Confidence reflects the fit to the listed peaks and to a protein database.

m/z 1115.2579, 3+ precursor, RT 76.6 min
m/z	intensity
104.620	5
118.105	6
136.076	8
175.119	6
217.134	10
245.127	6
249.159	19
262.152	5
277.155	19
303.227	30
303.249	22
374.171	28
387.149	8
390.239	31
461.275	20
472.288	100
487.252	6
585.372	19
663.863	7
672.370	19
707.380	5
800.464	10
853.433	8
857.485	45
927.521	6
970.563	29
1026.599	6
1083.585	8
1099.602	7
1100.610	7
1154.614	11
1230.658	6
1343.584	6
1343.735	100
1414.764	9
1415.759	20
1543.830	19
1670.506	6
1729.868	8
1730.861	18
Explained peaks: 136.076 immonium Y; 175.119 y1; 245.127 y2-NH3; 249.159 a2; 262.152 y2; 277.155 b2; 374.171 int PFE; 387.149 int AGEE; 390.239 b3; 461.275 b4; 472.288 y4; 487.252 int PFEI; 585.372 y5; 663.863 y12-NH3++; 672.370 y12++; 800.464 y7; 857.485 y8; 970.563 y9; 1026.599 b10; 1099.602 y10; 1100.610 y10 M+1; 1230.658 b12; 1343.735 y12; 1414.764 y13; 1729.868 y16
Possible identities:
#1 YILAPAGLQVGM(ox)TVIAGEEAPFEIGNTLPLSR (prob. 99%)
PTMs: oxidation on M12 | Calculated mass: 3342.7534 Da | Mass error: -0.4 ppm | Cleavages seen: 16 of 31 | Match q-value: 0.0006 | Protein: Large ribosomal subunit protein uL2 (rplB, P73317) | Location: 103-134 | Observed mass: 3342.752 Da | Stretches of unproven order: Y1-I2, P5-V10, G11-M12, T13-A16, G17-E19, P21-F22, N26-T27, P29-L30

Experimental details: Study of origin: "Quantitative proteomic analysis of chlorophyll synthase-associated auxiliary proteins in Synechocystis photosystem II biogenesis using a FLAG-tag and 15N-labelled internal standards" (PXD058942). Sample source (organism): Synechocystis sp. PCC 6803. The sample: strain: FLAG-ChlG/ΔchlG/ΔhliC; genotype: FLAG-tagged ChlG, chlG deletion, hliC knockout; material: thylakoid membranes; treatment: high light (300 µmol photons m-2 s-1); time: 2 h high light; medium: BG11; extract: anti-FLAG pulldown of FLAG-ChlG complexes. Proteins were proteolysed with trypsin. Source instrument: Q Exactive HF.